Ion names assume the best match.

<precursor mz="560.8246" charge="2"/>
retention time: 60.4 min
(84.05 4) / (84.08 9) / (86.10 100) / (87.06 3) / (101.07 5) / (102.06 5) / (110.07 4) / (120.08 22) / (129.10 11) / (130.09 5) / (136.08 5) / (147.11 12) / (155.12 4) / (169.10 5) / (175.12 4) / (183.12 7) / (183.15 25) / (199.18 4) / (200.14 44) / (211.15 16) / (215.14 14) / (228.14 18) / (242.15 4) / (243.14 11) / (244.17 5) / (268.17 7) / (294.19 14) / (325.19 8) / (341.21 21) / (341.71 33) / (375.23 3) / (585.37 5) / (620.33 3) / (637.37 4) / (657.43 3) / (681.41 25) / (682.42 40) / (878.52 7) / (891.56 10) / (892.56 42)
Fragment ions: none
Candidates, best first: unknown
Measured neutral mass: 1119.635 Da

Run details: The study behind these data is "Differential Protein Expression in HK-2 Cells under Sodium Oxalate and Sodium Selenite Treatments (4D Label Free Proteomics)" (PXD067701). The sample was taken from Homo sapiens. Proteins were cut into peptides with trypsin. MS instrument: Q Exactive | fragmentation: HCD.